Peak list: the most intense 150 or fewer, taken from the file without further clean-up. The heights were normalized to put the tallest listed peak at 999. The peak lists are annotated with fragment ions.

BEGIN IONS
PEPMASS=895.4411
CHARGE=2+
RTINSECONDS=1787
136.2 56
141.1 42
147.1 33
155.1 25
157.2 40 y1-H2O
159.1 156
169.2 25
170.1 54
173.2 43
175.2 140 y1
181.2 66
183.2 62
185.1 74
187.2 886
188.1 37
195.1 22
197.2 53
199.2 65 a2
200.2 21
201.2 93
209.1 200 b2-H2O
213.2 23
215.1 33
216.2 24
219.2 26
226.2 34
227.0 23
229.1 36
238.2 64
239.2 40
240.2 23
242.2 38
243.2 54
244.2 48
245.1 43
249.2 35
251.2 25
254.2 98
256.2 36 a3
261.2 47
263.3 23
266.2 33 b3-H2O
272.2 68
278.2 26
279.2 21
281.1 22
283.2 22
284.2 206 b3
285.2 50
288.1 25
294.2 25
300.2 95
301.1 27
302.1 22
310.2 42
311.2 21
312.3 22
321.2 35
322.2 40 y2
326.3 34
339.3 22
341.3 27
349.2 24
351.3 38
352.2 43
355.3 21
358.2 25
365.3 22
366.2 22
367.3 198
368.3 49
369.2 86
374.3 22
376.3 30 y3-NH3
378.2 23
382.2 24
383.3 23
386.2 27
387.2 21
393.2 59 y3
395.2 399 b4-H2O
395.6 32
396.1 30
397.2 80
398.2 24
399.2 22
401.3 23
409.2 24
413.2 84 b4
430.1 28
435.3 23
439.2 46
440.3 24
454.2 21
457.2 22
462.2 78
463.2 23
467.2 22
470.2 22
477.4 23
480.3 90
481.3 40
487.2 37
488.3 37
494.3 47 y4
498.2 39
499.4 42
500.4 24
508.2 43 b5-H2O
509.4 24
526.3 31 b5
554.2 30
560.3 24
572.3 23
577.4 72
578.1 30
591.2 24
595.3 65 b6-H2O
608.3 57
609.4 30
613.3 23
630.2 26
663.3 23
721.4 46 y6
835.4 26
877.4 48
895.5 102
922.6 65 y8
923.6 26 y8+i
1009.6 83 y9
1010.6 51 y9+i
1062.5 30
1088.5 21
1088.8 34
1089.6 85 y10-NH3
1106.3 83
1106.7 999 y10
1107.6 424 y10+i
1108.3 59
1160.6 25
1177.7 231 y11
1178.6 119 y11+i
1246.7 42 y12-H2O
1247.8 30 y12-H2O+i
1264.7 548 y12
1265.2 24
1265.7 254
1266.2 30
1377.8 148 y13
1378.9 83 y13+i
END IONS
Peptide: EPGEISAPSSNLNTAFR
Probability correct: 0.99
Other possibilities: none close
Mods: none
Elemental formula: C76H120N22O28
Theoretical neutral mass: 1788.8642 Da
Cleavages seen: 12 of 16
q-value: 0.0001
Species: Apis mellifera
Measured neutral mass: 1788.868 Da

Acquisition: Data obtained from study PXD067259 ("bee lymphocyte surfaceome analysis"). The sample derives from Apis mellifera. The protease used was trypsin. Fragmentation by HCD; spectra measured on Orbitrap Exploris 240. Expect fragment mass errors of up to 0.5 m/z.